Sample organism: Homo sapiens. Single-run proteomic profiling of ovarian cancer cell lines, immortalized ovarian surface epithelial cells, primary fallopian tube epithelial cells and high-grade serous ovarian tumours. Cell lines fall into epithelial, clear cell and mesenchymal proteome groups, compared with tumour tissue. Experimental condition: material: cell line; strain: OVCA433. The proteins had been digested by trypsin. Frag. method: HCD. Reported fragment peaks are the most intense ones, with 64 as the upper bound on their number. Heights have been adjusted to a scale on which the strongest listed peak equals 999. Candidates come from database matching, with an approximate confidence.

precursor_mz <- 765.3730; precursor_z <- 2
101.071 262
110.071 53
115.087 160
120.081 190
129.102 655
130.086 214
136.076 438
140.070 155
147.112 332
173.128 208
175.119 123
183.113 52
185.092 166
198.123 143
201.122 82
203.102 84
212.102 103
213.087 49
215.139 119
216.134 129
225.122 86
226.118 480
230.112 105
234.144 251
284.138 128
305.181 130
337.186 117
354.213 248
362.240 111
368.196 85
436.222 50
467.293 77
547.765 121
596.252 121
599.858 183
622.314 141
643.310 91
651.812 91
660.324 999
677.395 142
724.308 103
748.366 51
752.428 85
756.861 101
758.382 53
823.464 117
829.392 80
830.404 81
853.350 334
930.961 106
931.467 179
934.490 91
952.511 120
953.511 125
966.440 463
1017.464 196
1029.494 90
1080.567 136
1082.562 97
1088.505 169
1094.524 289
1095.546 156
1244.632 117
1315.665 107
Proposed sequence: (pyro)-QVPQKLEQC(cam)MASK - almost certain
Modifications: cyclisation to pyroglutamate on the N-terminus and carbamidomethylation on C9; Formula: C64H108N18O21S2; Bonds covered: 10 of 12; Protein: Exocyst complex component 4 (EXOC4, Q96A65); Protein's organism: Homo sapiens; Order not shown by the fragments: Q1-V2, P3-Q4
Labelled peaks:
101.071 262 (immonium Q)
110.071 53 (n/a)
115.087 160 (n/a)
120.081 190 (n/a)
129.102 655 (y1-H2O)
130.086 214 (y1-NH3)
136.076 438 (n/a)
140.070 155 (n/a)
147.112 332 (y1)
173.128 208 (n/a)
175.119 123 (n/a)
183.113 52 (a2)
185.092 166 (n/a)
198.123 143 (n/a)
201.122 82 (n/a)
203.102 84 (n/a)
212.102 103 (n/a)
213.087 49 (n/a)
215.139 119 (n/a)
216.134 129 (y2-H2O)
225.122 86 (n/a)
226.118 480 (n/a)
230.112 105 (n/a)
234.144 251 (y2)
284.138 128 (n/a)
305.181 130 (y3)
337.186 117 (n/a)
354.213 248 (int PQK)
362.240 111 (n/a)
368.196 85 (n/a)
436.222 50 (b4)
467.293 77 (int PQKL)
547.765 121 (b9 2+)
596.252 121 (y5)
599.858 183 (n/a)
622.314 141 (n/a)
643.310 91 (n/a)
651.812 91 (y11-NH3 2+)
660.324 999 (y11 2+)
677.395 142 (b6)
724.308 103 (y6)
748.366 51 (n/a)
752.428 85 (n/a)
756.861 101 (p-NH3 2+)
758.382 53 (n/a)
823.464 117 (n/a)
829.392 80 (n/a)
830.404 81 (n/a)
853.350 334 (y7)
930.961 106 (n/a)
931.467 179 (n/a)
934.490 91 (b8)
952.511 120 (n/a)
953.511 125 (n/a)
966.440 463 (y8)
1017.464 196 (n/a)
1029.494 90 (n/a)
1080.567 136 (n/a)
1082.562 97 (n/a)
1088.505 169 (n/a)
1094.524 289 (b9)
1095.546 156 (n/a)
1244.632 117 (n/a)
1315.665 107 (n/a)